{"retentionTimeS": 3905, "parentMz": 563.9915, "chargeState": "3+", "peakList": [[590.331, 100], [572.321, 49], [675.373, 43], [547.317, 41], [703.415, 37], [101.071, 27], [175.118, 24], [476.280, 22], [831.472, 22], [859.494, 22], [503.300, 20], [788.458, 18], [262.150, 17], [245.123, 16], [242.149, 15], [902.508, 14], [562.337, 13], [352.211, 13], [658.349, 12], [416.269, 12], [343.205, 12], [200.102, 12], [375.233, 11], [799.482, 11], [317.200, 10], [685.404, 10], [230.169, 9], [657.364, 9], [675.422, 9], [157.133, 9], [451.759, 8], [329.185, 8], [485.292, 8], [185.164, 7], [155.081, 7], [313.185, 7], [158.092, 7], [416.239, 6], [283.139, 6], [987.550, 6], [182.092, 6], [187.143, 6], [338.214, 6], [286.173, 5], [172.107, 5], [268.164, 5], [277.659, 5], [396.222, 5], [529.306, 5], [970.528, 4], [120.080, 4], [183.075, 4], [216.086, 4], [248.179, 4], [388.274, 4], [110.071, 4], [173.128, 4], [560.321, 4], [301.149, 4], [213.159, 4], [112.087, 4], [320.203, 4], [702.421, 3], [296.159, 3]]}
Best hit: [+229.1629]-SVSSIQALQATISR
How sure: 99%
Modifications: a TMT 6/10/11-plex tag on the N-terminus | Elemental formula: C69[13C]4H129N20[15N]O24 | Monoisotopic mass: 1688.9624 Da | Mass error: -5.7 ppm | Intensity explained: 83% | Backbone bonds with an ion: 13 of 13 | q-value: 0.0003 | Residues the ladder does not order: none
Fragment matches: 101.07 (immonium Q); 112.09 (immonium R-NH3); 158.09 (y1-NH3); 172.11 (int QA-CO); 175.12 (y1); 200.10 (int QA); 230.17 (tag ion); 242.15 (int IQ); 245.12 (y2-NH3); 262.15 (y2); 268.16 (int ATI-H2O); 283.14 (int QAT-H2O); 286.17 (int ATI); 301.15 (int QAT); 313.19 (int IQA); 317.20 (b1); 329.19 (y6-H2O^2); 375.23 (y3); 388.27 (a2); 416.27 (b2); 476.28 (y4); 485.29 (b3-H2O); 503.30 (b3); 529.31 (y5-H2O); 547.32 (y5); 562.34 (a4); 572.32 (b4-H2O); 590.33 (b4); 657.36 (y6-H2O); 658.35 (y6-NH3); 675.37 (y6); 675.42 (a5); 685.40 (b5-H2O); 703.42 (b5); 788.46 (y7); 831.47 (b6); 859.49 (y8); 902.51 (b7); 970.53 (y9-NH3); 987.55 (y9)

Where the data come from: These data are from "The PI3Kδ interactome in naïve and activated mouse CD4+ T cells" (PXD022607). The origin of the sample is Mus musculus. Proteins were digested with trypsin. Setup: Q Exactive Plus, HCD.